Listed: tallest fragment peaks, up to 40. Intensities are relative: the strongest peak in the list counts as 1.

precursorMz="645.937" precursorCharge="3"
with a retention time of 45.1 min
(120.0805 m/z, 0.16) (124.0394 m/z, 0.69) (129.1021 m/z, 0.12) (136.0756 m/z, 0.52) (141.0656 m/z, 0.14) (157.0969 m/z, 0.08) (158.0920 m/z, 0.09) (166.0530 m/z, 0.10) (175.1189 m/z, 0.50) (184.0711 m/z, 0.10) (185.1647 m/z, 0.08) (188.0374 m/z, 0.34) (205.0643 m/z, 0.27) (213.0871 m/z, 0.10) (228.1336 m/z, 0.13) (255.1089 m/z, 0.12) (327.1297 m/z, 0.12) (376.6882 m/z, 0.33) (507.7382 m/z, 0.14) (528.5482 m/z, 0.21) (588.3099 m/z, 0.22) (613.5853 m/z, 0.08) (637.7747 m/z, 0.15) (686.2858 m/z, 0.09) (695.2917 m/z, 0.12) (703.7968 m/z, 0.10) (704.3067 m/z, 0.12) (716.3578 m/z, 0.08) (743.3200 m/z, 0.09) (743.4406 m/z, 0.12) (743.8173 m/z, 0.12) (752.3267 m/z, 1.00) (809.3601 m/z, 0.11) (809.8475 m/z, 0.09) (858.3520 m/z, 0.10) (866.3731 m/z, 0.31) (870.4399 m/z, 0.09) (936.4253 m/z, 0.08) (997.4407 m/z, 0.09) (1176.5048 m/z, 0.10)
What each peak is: y1 +R at 175.1189 | y5++ at 376.6882 | y7++ +FD at 507.7382 | y10++ +DNY at 703.7968 | y11++ +P at 752.3267 | y12++ +N at 809.3601 | y13++ +N at 866.3731 | b2 +GM(ox) at 205.0643 | y1-NH3 at 158.0920 | y7-NH3 at 997.4407 | y9-NH3++ at 637.7747 | y10-NH3++ at 695.2917 | y11-H2O++ at 743.3200 | y11-NH3++ at 743.8173 | b2-CH4SO at 141.0656 | b3-CH4SO at 255.1089 | internal PD at 213.0871 | internal NPD at 327.1297 | Imm-F at 120.0805 | Imm-Y at 136.0756
Suggested sequence: GM(ox)NNPDNYFDEEYRR
Chance of being right: 99%
Modified residues: oxidation on M2
Calculated monoisotopic mass: 1934.7853 Da
Share of listed intensity explained: 60%
Bonds covered: 7 of 14
From protein: Membrane protein (GCM10007049_20850, A0A918PZT5)
Species: Echinicola pacifica
Neutral mass: 1934.789 Da
Order taken from the database: G1-M2, D6-Y8, F9-D10, E11-R14

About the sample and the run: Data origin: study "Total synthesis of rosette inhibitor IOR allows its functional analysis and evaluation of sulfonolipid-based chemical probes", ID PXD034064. Digestion of the proteins employed trypsin.